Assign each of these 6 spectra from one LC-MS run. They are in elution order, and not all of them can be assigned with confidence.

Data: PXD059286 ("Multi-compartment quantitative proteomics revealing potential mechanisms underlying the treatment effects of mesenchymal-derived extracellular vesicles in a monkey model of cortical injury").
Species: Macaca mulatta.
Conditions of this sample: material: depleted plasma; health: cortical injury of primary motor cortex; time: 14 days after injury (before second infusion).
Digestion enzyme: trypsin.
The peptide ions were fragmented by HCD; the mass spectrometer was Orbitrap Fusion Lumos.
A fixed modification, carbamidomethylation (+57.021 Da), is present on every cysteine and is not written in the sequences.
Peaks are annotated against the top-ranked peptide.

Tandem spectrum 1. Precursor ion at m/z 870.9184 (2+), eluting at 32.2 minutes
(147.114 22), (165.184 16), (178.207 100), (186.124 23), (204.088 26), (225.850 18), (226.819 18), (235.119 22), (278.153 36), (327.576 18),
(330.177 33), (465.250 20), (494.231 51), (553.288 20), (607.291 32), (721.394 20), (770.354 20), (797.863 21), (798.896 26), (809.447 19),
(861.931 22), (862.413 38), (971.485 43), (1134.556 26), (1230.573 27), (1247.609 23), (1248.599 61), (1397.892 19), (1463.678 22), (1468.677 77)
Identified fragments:
* 147.114 = y1
* 278.153 = y2
* 494.231 = y4
* 721.394 = y6
* 971.485 = y8
* 1134.556 = y9
* 1248.599 = y10
* 1468.677 = y12
* 798.896 = y13++
* 330.177 = b4
* 607.291 = b6
* 770.354 = b7
* 1247.609 = b11
* 1463.678 = b13
* 797.863 = b14++
* 1230.573 = b11-NH3
* 862.413 = prec-NH3++
* 186.124 = internal GK
Potential peptides: {"SGKGYNYSYKVSEMK": "99%"}
Protein's organism: Macaca mulatta

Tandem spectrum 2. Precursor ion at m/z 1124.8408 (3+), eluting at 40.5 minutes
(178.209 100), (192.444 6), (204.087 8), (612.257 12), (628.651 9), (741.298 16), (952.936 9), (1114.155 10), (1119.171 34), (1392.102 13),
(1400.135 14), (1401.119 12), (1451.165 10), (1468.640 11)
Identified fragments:
* 612.257 = y4
* 741.298 = y5
* 1468.640 = y11
* 1400.135 = y22++
* 952.936 = b16++
* 1119.171 = prec-NH3+++
Potential peptides: {"WSAQTPHTHNRTPENFPCKNLDENYCR": "60%"}

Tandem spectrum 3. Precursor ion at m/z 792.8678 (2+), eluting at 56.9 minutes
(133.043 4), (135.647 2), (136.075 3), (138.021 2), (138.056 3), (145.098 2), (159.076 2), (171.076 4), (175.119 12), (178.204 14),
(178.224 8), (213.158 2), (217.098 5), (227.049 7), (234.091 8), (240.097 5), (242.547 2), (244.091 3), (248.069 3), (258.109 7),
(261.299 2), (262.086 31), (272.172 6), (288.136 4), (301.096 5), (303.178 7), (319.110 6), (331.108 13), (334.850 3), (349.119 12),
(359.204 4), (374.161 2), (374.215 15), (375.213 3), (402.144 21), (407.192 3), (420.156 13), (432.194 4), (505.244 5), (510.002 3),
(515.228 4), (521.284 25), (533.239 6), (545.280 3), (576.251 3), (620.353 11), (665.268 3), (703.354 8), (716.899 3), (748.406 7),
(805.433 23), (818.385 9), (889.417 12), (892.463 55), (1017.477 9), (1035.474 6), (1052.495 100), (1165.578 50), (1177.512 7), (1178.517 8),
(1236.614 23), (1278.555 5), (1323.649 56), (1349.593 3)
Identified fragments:
* 175.119 = y1
* 303.178 = y2
* 374.215 = y3
* 521.284 = y4
* 620.353 = y5
* 748.406 = y6
* 805.433 = y7
* 892.463 = y8
* 1052.495 = y9
* 1165.578 = y10
* 1236.614 = y11
* 1323.649 = y12
* 262.086 = b2
* 349.119 = b3
* 420.156 = b4
* 533.239 = b5
* 1035.474 = y9-NH3
* 331.108 = b3-H2O
* 402.144 = b4-H2O
* 515.228 = b5-H2O
* 234.091 = a2
* 505.244 = a5
* 159.076 = internal SA
* 248.069 = internal CS
* 301.096 = internal CSA-H2O
* 319.110 = internal CSA
* 432.194 = internal CSAL
* 133.043 = imm C(cam)
Potential peptides: {"TCSALCSGQVFAQR": "99%"}
Protein's organism: Macaca mulatta
Another precursor seems to contribute: FSATCQADGTWSPR, 2+, precursor 792.35. Ions: y2 272.172, y3 359.204, b4 407.192, y4 545.280, y6 703.354, y7 818.385, y8 889.417, y9 1017.477, y10 1177.512, y11 1278.555, y12 1349.593

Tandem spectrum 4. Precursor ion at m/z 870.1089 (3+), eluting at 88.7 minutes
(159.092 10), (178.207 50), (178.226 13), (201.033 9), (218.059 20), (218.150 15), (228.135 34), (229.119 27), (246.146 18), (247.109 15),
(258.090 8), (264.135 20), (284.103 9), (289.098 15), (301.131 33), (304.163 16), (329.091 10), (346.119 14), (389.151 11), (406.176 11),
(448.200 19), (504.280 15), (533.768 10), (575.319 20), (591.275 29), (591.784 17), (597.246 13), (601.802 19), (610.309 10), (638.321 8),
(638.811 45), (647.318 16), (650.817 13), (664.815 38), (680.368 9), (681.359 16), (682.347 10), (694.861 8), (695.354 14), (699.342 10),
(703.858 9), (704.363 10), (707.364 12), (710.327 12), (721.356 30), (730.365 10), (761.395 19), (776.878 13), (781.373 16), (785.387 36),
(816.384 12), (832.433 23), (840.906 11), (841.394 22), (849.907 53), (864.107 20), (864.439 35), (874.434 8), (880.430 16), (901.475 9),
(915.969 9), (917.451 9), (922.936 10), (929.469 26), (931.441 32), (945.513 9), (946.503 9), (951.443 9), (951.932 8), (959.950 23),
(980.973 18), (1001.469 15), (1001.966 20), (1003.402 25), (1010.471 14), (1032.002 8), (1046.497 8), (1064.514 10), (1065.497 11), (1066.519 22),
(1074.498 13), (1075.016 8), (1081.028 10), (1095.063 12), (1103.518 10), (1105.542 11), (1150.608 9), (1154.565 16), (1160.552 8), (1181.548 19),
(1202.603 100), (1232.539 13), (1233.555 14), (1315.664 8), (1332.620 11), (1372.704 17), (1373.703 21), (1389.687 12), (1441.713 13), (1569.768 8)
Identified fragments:
* 218.150 = y2
* 504.280 = y5
* 575.319 = y6
* 761.395 = y7
* 832.433 = y8
* 945.513 = y9
* 1105.542 = y10
* 1202.603 = y11
* 601.802 = y11++
* 1315.664 = y12
* 1372.704 = y13
* 1095.063 = y21++
* 647.318 = b12++
* 703.858 = b13++
* 597.246 = b5-NH3
* 710.327 = b6-NH3
* 781.373 = b7-NH3
* 880.430 = b8-NH3
* 638.321 = b12-H2O++
* 638.811 = b12-NH3++
* 1389.687 = b13-NH3
* 694.861 = b13-H2O++
* 695.354 = b13-NH3++
* 915.969 = b17-NH3++
* 264.135 = a2
* 864.107 = prec-H2O+++
* 864.439 = prec-NH3+++
* 159.092 = imm W
* 704.363 = b13++ isotope
* 1373.703 = y13 isotope
Potential peptides: {"QYQGHLAVTTHGLPCLAWASAQAK": "90%"}
Another precursor seems to contribute: QRAACTQLHDFLQEYGTQGCQV, 3+, precursor 870.73. Ions: y2 246.146, y3 406.176, b9 1066.519, b10 1181.548, b13 1569.768

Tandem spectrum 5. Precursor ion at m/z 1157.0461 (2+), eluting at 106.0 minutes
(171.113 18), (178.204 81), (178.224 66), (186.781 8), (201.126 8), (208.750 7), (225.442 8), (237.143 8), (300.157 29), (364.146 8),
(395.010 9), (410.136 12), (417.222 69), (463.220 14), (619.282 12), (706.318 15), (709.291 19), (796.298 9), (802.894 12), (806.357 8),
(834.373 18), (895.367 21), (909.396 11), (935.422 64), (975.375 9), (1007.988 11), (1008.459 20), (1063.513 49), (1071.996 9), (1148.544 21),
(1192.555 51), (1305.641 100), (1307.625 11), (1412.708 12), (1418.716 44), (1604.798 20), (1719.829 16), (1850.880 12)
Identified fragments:
* 417.222 = y4
* 619.282 = y6
* 706.318 = y7
* 834.373 = y8
* 935.422 = y9
* 1063.513 = y10
* 1192.555 = y11
* 1305.641 = y12
* 1418.716 = y13
* 1604.798 = y14
* 802.894 = y14++
* 1719.829 = y15
* 1850.880 = y16
* 1071.996 = y18++
* 171.113 = b2
* 300.157 = b3
* 463.220 = b4
* 709.291 = b6
* 895.367 = b7
* 1008.459 = b8
* 1148.544 = prec-NH3++
Potential peptides: {"VAEYMDWILEKTQSSDGNAR": "99%"}

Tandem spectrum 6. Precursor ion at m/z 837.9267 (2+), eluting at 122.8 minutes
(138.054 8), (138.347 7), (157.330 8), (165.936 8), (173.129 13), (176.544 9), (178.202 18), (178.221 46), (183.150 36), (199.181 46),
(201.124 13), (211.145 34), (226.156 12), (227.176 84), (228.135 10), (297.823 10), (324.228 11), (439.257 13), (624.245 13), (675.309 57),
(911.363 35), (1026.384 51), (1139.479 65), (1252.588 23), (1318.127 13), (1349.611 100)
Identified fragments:
* 624.245 = y5
* 911.363 = y8
* 1026.384 = y9
* 1139.479 = y10
* 1349.611 = y12
* 675.309 = y12++
* 227.176 = b2
* 199.181 = a2
* 183.150 = internal PL-CO
* 211.145 = internal PL
* 324.228 = internal PLL
* 439.257 = internal PLLD
Potential peptides: {"LLVPLLDGTECGMEK": "90%"}